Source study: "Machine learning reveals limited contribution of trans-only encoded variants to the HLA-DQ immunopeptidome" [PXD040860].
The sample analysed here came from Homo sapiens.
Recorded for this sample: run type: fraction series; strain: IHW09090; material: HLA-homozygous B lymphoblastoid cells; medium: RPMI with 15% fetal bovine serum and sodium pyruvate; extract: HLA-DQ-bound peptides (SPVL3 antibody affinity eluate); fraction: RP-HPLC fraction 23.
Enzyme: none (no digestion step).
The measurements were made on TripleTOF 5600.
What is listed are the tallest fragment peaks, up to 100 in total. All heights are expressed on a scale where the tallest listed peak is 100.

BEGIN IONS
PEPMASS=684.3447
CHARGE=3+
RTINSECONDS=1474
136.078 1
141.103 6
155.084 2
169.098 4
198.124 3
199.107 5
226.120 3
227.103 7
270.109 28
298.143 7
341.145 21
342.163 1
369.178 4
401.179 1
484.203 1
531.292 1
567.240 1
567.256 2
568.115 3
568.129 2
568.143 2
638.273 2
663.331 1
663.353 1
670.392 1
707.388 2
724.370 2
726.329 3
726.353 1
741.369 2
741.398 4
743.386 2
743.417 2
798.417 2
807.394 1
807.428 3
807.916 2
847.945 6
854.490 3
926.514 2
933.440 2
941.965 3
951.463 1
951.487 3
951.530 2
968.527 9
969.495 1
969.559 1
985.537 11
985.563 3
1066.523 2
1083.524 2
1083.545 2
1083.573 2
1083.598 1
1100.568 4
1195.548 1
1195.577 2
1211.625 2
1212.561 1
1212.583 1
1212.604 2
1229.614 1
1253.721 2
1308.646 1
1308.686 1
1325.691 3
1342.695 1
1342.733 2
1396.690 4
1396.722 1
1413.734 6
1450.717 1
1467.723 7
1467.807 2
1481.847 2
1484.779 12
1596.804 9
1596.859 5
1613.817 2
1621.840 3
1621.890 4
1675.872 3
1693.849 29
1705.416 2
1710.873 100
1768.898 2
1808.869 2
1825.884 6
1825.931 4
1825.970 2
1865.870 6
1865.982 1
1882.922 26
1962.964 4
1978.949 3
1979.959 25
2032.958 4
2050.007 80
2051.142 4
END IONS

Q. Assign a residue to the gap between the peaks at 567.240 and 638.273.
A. The gap equals 71.033 and corresponds to alanine (A), which has a residue mass of 71.037.

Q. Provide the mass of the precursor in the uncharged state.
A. Computed: 2050.012 Da. Method: (m/z − 1.00728) × 3.

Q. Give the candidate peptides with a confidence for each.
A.
1. APGDPEAALEDNLARIREN: almost certain

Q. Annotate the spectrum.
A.
531.292 → y4
985.563 → y8
1100.568 → y9
1229.614 → y10
1342.695 → y11
1413.734 → y12
707.388 → y12++
1484.779 → y13
1613.817 → y14
807.428 → y14++
1710.873 → y15
1825.884 → y16
1882.922 → y17
941.965 → y17++
1979.959 → y18
169.098 → b2
226.120 → b3
341.145 → b4
567.240 → b6
638.273 → b7
401.179 → y3-NH3
741.398 → y6-NH3
854.490 → y7-NH3
968.527 → y8-NH3
1083.545 → y9-NH3
1211.625 → y10-H2O
1212.604 → y10-NH3
1325.691 → y11-NH3
663.353 → y11-NH3++
1396.722 → y12-NH3
1596.804 → y14-NH3
798.417 → y14-H2O++
1693.849 → y15-NH3
1808.869 → y16-NH3
1865.870 → y17-NH3
1962.964 → y18-NH3
933.440 → b10-H2O
951.463 → b18-NH3++
141.103 → a2
198.124 → a3
199.107 → internal PE-CO
227.103 → internal PE
270.109 → internal PGD
369.178 → internal PEAA

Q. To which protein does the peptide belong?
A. Mannosyl-oligosaccharide 1,2-alpha-mannosidase IA (MAN1A1, P33908), residues 109 to 127.